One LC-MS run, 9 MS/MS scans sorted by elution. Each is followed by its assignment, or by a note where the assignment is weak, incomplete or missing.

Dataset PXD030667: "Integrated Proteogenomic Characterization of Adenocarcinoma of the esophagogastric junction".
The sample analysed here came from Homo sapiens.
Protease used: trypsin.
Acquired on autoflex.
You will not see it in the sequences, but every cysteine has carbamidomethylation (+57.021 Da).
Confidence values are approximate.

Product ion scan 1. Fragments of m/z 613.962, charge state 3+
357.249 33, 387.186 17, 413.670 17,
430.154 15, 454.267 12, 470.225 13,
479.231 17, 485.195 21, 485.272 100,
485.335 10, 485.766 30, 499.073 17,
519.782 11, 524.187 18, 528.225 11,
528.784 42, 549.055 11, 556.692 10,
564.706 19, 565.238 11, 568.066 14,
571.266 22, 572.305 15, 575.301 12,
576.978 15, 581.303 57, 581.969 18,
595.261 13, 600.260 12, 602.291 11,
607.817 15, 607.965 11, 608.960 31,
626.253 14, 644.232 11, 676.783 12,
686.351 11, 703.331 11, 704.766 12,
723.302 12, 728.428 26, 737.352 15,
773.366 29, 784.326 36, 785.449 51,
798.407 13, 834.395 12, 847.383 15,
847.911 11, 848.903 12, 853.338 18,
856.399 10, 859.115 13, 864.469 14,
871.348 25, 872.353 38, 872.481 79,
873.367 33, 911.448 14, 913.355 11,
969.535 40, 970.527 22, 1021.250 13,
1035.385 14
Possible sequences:
#1 KKS[+79.9663]DSASSPSGGADKPLK (prob. 0.70)
#2 KKSDS[+79.9663]ASSPSGGADKPLK (prob. 0.30)
Fragment ions for the leading candidate:
357.25 y3
485.34 y4
728.43 y7
785.45 y8
872.48 y9
969.54 y10
485.27 y10^2
528.78 y11^2
572.31 y12^2
607.82 y13^2
856.40 y17^2
571.27 y17^3
626.25 b5
784.33 b7
871.35 b8
528.23 b10^2
847.38 b17^2
519.78 y11-18^2
686.35 b7-98
773.37 b8-98
853.34 b8-18
387.19 b8-98^2
479.23 b10-98^2
798.41 b17-98^2
581.30 precursor-98^3
607.97 precursor-18^3
454.27 int DKPL
485.20 int PSGGAD

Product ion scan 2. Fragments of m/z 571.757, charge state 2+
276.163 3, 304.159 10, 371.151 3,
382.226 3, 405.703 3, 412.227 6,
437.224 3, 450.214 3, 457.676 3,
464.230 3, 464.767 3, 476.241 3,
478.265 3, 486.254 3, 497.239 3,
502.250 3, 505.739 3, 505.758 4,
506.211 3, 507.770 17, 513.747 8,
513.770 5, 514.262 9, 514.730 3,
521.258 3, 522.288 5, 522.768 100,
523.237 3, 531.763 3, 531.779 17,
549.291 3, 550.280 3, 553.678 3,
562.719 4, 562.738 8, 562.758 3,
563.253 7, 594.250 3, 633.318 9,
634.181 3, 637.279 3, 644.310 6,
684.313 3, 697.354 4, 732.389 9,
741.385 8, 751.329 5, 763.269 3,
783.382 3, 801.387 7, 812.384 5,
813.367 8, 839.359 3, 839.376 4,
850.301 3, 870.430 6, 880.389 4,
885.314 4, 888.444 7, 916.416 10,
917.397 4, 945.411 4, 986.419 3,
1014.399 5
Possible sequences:
#1 RSS[+79.9663]VTVEER (prob. 0.50)
#2 RS[+79.9663]SVTVEER (prob. 0.45)
Fragment ions for the leading candidate:
304.16 y2
633.32 y5
732.39 y6
986.42 y8
839.36 b7
514.26 y4-18
888.44 y8-98
412.23 b4-98
741.39 b7-98
870.43 b8-98
522.77 precursor-98^2
562.76 precursor-18^2
563.25 precursor-17^2

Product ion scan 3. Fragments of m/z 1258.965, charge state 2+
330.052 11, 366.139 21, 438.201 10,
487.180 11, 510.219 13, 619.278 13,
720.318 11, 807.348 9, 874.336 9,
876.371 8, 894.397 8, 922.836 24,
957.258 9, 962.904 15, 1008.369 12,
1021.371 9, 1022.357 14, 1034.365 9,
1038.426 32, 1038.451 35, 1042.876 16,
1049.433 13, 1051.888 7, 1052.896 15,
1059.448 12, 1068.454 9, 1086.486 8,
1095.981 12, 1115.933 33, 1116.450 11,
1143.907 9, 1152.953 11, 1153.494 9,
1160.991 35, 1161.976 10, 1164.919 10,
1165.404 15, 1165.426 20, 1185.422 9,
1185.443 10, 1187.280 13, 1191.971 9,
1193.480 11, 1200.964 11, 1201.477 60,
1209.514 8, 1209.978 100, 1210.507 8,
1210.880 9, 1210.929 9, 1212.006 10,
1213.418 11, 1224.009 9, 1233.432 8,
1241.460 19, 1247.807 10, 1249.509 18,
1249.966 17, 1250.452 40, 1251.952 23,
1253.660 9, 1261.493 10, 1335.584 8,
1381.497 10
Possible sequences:
#1 STPESGDS[+79.9663]DKES[+79.9663]VGSSSTSNEGGR (prob. 0.60)
#2 S[+79.9663]TPESGDSDKES[+79.9663]VGSSSTSNEGGR (prob. 0.15)
#3 STPES[+79.9663]GDSDKES[+79.9663]VGSSSTSNEGGR (prob. 0.05)
#4 ST[+79.9663]PESGDSDKES[+79.9663]VGSSSTSNEGGR (prob. 0.05)
#5 another sequence or form (prob. 0.15)
Fragment ions for the leading candidate:
619.28 y6
720.32 y7
807.35 y8
894.40 y9
1038.45 y11
1008.37 y19^2
1051.89 y20^2
1164.92 y22^2
1213.42 b11
876.37 y9-18
1335.58 y14-98
1042.88 y20-18^2
1115.93 y22-98^2
1381.50 b13-98
1185.42 a11
1209.98 precursor-98^2
1249.97 precursor-18^2
1250.45 precursor-17^2
1165.43 y22^2 M+1

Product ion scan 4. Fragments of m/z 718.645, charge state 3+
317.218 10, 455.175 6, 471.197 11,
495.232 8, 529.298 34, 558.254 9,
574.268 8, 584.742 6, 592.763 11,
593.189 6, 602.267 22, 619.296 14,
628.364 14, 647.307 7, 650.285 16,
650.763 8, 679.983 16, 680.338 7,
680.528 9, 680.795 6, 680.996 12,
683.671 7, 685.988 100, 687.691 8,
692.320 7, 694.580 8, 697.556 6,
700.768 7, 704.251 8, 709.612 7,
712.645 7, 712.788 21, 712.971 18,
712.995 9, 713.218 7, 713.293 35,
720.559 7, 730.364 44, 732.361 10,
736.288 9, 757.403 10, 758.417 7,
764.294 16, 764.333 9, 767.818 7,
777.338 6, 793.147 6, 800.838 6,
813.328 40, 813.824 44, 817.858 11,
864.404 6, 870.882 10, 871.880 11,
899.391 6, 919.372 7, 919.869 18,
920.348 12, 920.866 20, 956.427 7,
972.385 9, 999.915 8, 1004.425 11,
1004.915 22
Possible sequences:
#1 RDCAVKPCQS[+79.9663]DEVPDGIK (prob. 0.99)
Chemical formula: C84H141N26O34PS2; Matched intensity: 50%; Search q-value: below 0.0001
Fragment ions:
317.22 y3
529.30 y5
628.36 y6
757.40 y7
712.79 y12^2
602.27 b5
730.36 b6
558.25 b9^2
813.33 b13^2
919.37 b15^2
1004.43 b17^2
817.86 y14-17^2
592.76 b10-98^2
650.29 b11-98^2
764.33 b13-98^2
685.99 precursor-98^3
712.65 precursor-18^3
712.97 precursor-17^3
813.82 b13^2 M+1

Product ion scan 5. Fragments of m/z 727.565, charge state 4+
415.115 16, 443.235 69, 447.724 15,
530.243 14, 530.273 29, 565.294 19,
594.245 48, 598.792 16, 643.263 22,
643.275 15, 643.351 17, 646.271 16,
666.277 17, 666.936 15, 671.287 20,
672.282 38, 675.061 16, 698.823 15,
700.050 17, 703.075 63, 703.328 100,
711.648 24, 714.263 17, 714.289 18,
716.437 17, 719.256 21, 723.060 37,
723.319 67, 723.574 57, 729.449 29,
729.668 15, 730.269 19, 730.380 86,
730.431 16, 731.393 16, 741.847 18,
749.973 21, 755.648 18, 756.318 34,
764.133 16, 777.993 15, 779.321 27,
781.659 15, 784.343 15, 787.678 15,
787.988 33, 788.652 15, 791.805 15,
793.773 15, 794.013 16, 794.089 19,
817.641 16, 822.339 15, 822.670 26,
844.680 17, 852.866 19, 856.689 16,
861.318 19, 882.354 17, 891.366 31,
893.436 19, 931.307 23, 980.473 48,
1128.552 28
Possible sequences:
#1 LNLS[+79.9663]HSETNVHDESHFSYSLSPGNR (prob. 0.35)
#2 LNLSHS[+79.9663]ETNVHDESHFSYSLSPGNR (prob. 0.30)
#3 LNLSHSET[+79.9663]NVHDESHFSYSLSPGNR (prob. 0.15)
#4 LNLSHSETNVHDES[+79.9663]HFSYSLSPGNR (prob. 0.10)
Fragment ions for the leading candidate:
443.24 y4
530.27 y5
643.35 y6
730.38 y7
893.44 y8
980.47 y9
714.29 b12^2
822.34 b14^2
594.25 b15^3
643.28 b16^3
672.28 b17^3
755.65 b19^3
882.35 b15-17^2
703.08 precursor-98^4
723.06 precursor-18^4
723.32 precursor-17^4
703.33 precursor-98^4 M+1
723.57 precursor-17^4 M+1

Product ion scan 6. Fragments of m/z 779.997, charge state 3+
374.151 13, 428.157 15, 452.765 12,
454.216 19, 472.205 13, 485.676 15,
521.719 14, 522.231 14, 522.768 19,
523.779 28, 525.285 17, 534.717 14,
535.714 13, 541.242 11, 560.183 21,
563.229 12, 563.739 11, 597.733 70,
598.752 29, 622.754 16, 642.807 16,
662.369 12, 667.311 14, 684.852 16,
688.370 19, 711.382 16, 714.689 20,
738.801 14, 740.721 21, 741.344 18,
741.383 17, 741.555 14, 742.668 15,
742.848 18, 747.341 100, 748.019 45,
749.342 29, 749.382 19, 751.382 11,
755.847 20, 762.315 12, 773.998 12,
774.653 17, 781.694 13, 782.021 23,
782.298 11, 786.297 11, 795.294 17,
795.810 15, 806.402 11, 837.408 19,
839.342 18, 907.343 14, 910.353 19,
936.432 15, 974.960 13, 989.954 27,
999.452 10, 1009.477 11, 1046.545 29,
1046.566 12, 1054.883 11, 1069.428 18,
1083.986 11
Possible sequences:
#1 S[+79.9663]HSPAHASNVGS[+79.9663]PLSSPLSSMK (prob. 0.55)
#2 SHS[+79.9663]PAHASNVGS[+79.9663]PLSSPLSSMK (prob. 0.20)
#3 S[+79.9663]HS[+79.9663]PAHASNVGSPLSSPLSSMK (prob. 0.05)
#4 another sequence or form (prob. 0.20)
Fragment ions for the leading candidate:
749.38 y7
1046.55 y10
523.78 y10^2
560.18 b5
428.16 b8^2
534.72 b10^2
563.23 b11^2
795.29 b15^2
598.75 y11-17^2
597.73 b12-98^2
786.30 b15-18^2
747.34 precursor-98^3
774.00 precursor-18^3

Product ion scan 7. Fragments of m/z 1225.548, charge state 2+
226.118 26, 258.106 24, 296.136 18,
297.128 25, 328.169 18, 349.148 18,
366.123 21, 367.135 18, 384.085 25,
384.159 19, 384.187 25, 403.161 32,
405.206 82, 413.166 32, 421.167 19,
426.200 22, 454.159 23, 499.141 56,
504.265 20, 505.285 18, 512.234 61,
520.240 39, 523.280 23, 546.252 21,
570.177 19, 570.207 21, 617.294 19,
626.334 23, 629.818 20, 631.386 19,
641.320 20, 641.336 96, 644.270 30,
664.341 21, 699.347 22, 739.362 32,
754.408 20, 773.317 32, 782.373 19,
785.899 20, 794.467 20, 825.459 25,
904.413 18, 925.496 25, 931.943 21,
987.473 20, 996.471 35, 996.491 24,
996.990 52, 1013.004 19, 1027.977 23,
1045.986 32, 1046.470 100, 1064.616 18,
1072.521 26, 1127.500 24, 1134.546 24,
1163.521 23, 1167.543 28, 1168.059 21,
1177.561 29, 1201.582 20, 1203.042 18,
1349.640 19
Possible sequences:
#1 GTAMPGEEVLESS[+79.9663]QEALHVTER (prob. 0.50)
#2 GTAMPGEEVLES[+79.9663]SQEALHVTER (prob. 0.40)
Fragment ions for the leading candidate:
405.21 y3
641.34 y5
754.41 y6
825.46 y7
644.27 b7
773.32 b8
996.49 y18-98^2
996.99 y18-98^2 M+1

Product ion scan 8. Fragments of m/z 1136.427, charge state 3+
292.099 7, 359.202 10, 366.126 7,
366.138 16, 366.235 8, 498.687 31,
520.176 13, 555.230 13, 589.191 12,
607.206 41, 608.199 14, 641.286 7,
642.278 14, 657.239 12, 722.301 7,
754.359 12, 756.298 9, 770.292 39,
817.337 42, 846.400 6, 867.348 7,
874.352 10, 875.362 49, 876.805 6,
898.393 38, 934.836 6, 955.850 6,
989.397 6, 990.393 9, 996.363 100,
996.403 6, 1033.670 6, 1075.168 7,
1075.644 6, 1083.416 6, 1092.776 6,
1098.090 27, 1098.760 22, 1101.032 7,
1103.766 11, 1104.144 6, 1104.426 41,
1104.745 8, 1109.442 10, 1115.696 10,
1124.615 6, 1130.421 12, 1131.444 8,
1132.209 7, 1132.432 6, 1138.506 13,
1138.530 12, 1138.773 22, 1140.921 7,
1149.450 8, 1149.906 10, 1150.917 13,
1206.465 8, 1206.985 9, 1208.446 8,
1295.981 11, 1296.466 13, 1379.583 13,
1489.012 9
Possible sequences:
#1 M[+15.9949]QEDSPLGGGS[+79.9663]SGEDDPLGEEDLPS[+79.9663]EEDSPR (prob. 0.30)
#2 M[+15.9949]QEDSPLGGGSS[+79.9663]GEDDPLGEEDLPS[+79.9663]EEDSPR (prob. 0.25)
#3 M[+15.9949]QEDSPLGGGS[+79.9663]SGEDDPLGEEDLPSEEDS[+79.9663]PR (prob. 0.20)
#4 M[+15.9949]QEDSPLGGGSS[+79.9663]GEDDPLGEEDLPSEEDS[+79.9663]PR (prob. 0.15)
Fragment ions for the leading candidate:
359.20 y3
996.36 y8
498.69 y8^2
1109.44 y9
555.23 y9^2
770.29 y13^2
875.36 y15^2
990.39 y17^2
1083.42 y19^2
1295.98 y24^2
520.18 b4
607.21 b5
817.34 b7
874.35 b8
898.39 y8-98
1206.47 y10-18
589.19 b5-18
1103.77 precursor-98^3
1130.42 precursor-18^3

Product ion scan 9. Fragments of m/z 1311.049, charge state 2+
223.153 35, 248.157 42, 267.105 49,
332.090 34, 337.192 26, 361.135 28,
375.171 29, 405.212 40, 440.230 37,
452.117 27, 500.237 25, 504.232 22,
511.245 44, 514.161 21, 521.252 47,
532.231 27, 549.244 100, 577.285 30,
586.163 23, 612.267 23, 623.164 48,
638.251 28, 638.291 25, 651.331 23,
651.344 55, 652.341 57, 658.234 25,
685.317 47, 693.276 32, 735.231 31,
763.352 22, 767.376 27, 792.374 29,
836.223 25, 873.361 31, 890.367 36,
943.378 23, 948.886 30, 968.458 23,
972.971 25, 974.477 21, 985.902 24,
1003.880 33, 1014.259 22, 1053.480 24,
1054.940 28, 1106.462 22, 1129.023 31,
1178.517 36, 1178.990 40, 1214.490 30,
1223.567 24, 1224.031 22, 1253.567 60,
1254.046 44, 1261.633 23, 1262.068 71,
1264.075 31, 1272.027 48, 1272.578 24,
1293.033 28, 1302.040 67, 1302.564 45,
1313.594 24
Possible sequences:
#1 EHPGQPEDSPEAEAS[+79.9663]TLDVFTER (prob. 0.30)
#2 EHPGQPEDS[+79.9663]PEAEASTLDVFTER (prob. 0.15)
#3 EHPGQPEDSPEAEAST[+79.9663]LDVFTER (prob. 0.10)
#4 another sequence or form (prob. 0.45)
Fragment ions for the leading candidate:
405.21 y3
651.34 y5
267.11 b2
549.24 b5
890.37 b8
985.90 b18^2
1129.02 y21-98^2
693.28 b13-18^2
521.25 a5
1262.07 precursor-98^2
1302.04 precursor-18^2
1302.56 precursor-17^2